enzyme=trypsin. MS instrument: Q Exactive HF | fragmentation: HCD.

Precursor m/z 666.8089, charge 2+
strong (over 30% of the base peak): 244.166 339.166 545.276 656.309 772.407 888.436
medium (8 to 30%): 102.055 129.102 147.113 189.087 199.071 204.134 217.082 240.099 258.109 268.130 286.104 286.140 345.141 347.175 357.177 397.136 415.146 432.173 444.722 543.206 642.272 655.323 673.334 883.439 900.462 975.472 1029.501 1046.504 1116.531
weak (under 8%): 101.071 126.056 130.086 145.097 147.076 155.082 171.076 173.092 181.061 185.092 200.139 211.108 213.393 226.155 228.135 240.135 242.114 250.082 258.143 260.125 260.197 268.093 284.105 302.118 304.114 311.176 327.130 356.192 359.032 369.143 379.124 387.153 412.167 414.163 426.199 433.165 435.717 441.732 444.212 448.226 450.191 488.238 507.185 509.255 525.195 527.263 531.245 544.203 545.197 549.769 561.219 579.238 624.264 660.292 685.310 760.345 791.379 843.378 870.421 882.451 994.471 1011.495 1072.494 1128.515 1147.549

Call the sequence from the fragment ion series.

Neutral mass 1331.603 Da (precursor m/z 666.8089, 2+).

In the y series, reading runs from the C-terminus and begins at water plus a proton (19.018):
y1 147.113: +128.095 = K
y2 244.166: +97.053 = P
y3 347.175: +103.009 = C
y4 448.226: +101.051 = T
y5 545.276: +97.050 = P
y6 673.334: +128.058 = Q
y7 772.407: +99.073 = V
y8 900.462: +128.055 = Q
y9 1029.501: +129.039 = E
y10 1116.531: +87.030 = S
Whole peptide (MH+) minus the last y ion: 216.08 = a gap that fits C + L/I, or D + T, or E + S (order open)

b ions: N-terminus first, starting mass one proton (1.007):
b2 217.082: +216.075 = a gap that fits C + L/I, or D + T, or E + S (order open)
b3 304.114: +87.032 = S
b5 561.219: +257.105 = a gap that fits A + W, or E + Q (order open)
b6 660.292: +99.073 = V

These singly charged ions give only part of the sequence: [gap 216.075]SEQVQPTCPK.

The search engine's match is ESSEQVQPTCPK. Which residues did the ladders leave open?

Gap 216.075 -> ES (216.075)
Total: 1331.603 Da calculated, 1331.603 Da from the precursor.

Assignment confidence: almost certain, 99%
Peak assignments:
- 101.071: immonium Q
- 102.055: a1
- 129.102: y1-H2O
- 130.086: y1-NH3
- 147.113: y1
- 189.087: a2
- 199.071: b2-H2O
- 200.139: int(QV-CO)
- 217.082: b2
- 226.155: y2-H2O
- 228.135: int(QV)
- 240.099: int(EQ-H2O)
- 244.166: y2
- 258.109: int(EQ)
- 284.105: int(PTC-H2O)
- 286.104: b3-H2O
- 302.118: int(PTC)
- 304.114: b3
- 327.130: int(SEQ-H2O)
- 339.166: int(EQV-H2O)
- 345.141: int(SEQ)
- 347.175: y3
- 356.192: int(QVQ)
- 357.177: int(EQV)
- 415.146: b4-H2O
- 432.173: int(SSEQ)
- 441.732: y8-H2O(2+)
- 444.212: int(SEQV)
- 448.226: y4
- 527.263: y5-H2O
- 543.206: b5-H2O
- 545.276: y5
- 549.769: y10-H2O(2+)
- 561.219: b5
- 642.272: b6-H2O
- 655.323: y6-H2O
- 656.309: y6-NH3
- 660.292: b6
- 673.334: y6
- 772.407: y7
- 882.451: y8-H2O
- 883.439: y8-NH3
- 900.462: y8
- 1011.495: y9-H2O
- 1029.501: y9
- 1116.531: y10